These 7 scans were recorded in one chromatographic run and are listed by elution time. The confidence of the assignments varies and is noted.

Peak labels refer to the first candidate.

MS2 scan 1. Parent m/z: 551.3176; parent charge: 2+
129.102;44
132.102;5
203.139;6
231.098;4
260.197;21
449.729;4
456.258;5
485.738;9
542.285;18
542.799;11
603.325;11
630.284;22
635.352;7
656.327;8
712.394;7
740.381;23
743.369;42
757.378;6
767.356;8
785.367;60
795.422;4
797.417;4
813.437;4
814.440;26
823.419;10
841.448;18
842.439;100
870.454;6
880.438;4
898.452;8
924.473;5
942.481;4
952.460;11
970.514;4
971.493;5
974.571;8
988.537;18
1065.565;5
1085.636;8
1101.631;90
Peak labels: y1 132.102, y2 260.197, b6 630.284, b7 743.369, b8 842.439, a8 814.440, prec-NH3++ 542.799, prec 1101.631
Call: SPRSSDLVKL [high, 90%]
Molecular formula: C47H84N14O16
Error: +1.5 ppm
Bond coverage: 4 of 9
Neutral mass: 1100.621 Da
Likely also present: HPHAVNEIAL, charge 2, m/z 550.80; its peaks: y2 203.139, b5 542.285, b6 656.327, b7 785.367, b8 898.452

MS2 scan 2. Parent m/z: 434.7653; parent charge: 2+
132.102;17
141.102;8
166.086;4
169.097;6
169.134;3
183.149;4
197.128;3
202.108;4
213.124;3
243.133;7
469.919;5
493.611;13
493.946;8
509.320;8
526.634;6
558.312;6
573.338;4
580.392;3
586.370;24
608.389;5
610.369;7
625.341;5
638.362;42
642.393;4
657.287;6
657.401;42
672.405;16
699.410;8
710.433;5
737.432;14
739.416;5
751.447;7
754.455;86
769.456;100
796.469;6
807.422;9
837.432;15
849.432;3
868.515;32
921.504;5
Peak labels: y1 132.102, y5 573.338, y6 672.405, y7 769.456, b2 197.128, b5 509.320, b6 608.389, b7 737.432, y2-H2O 243.133, y7-H2O 751.447, a2 169.134, a6 580.392, internal PVRGVE 638.362
Call: VPVRGVEL [very high, 98%]
Molecular formula: C39H69N11O11
Error: -2.0 ppm
Bond coverage: 6 of 7
Neutral mass: 867.516 Da

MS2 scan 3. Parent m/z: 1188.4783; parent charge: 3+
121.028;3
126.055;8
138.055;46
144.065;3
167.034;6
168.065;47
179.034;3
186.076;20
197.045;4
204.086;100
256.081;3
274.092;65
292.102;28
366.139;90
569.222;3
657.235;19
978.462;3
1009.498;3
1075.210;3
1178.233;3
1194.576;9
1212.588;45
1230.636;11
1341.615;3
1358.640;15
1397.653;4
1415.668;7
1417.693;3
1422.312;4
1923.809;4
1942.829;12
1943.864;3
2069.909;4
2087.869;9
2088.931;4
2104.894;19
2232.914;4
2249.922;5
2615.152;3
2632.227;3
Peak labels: none made
Call: no reliable match
Neutral mass: 3562.413 Da

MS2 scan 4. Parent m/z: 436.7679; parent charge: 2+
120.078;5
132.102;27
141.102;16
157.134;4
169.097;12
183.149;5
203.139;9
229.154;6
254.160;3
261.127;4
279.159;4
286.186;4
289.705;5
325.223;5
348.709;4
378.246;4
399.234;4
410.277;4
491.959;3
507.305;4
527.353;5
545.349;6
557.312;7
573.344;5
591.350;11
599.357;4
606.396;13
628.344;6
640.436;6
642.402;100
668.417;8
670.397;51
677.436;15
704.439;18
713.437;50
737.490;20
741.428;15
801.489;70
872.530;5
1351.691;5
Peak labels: y1 132.102, y2 203.139, y5 591.350, y6 704.439, y7 801.489, b2 169.097, b4 410.277, b5 557.312, b5++ 279.159, b6 670.397, b7 741.428, y5-CH4SO 527.353, y6-CH4SO 640.436, y7-CH4SO 737.490, b6-CH4SO 606.396, b7-CH4SO 677.436, a2 141.102, a6 642.402, a7 713.437, prec 872.530, internal M(+15.99)L 261.127, internal PLKM(+15.99)L 599.357
Call: APLKM(+15.99)LAL [very high, 99%]
Molecular formula: C40H73N9O10S
Error: +1.3 ppm
Bond coverage: 7 of 7
Neutral mass: 871.521 Da

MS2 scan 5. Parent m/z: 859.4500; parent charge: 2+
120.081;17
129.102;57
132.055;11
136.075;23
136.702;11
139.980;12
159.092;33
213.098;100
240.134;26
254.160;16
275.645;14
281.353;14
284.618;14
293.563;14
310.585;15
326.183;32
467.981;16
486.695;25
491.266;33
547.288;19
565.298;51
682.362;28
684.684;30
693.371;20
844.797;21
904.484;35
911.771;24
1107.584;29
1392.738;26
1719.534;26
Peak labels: y2 213.098, y3 326.183, y6 682.362, b5 565.298, b10 1107.584, b12 1392.738, b5-H2O 547.288, Imm-W 159.092
Call: (-17.03)-QPEKVQTLEAWVIHG [high, 90%]
Molecular formula: C79H120N20O23
Error: +1.1 ppm
Bond coverage: 5 of 14
Neutral mass: 1716.885 Da

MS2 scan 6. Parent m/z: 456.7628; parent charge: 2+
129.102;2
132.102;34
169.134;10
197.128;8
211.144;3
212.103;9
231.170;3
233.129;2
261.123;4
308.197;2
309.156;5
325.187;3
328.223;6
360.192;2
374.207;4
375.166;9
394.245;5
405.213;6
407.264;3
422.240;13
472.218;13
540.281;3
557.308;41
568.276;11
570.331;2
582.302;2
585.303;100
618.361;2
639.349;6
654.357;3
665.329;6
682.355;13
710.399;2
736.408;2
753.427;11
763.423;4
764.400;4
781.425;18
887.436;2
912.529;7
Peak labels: y1 132.102, y2 231.170, y3 328.223, b2 261.123, b3 375.166, b4 472.218, b5 585.303, b6 682.355, b7 781.425, b5-NH3 568.276, b6-NH3 665.329, b7-NH3 764.400, a2 233.129, a5 557.308, a6 654.357, a7 753.427, internal PV-CO 169.134, internal PV 197.128, internal PL 211.144, internal PN 212.103, internal PLP 308.197, internal PNP 309.156, internal NPL 325.187, internal PLPV 407.264, internal PNPL 422.240, internal PNPLPV 618.361
Call: YPNPLPVL [low, 60%] or WGDLLPVL [very low, 30%]
The fragments do not clearly separate these candidates.
Neutral mass: 911.511 Da

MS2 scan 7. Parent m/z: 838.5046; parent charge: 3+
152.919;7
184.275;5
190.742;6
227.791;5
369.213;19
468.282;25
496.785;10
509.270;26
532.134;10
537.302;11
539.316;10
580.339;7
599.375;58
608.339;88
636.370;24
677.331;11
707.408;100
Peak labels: none made
Call: unidentified
Neutral mass: 2512.492 Da

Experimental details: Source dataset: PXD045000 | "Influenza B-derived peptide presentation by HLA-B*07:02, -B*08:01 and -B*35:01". Material from Homo sapiens was analysed. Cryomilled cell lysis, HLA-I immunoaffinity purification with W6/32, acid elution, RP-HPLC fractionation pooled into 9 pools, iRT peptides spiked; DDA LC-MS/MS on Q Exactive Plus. Recorded for this sample: strain: C1R.B*07:02; material: B-lymphoblastoid cells; genotype: transfected with HLA-B*07:02; treatment: uninfected; extract: HLA class I peptides immunopurified with W6/32 antibody; fraction: pool 6. Proteolytic digestion was not part of the sample preparation.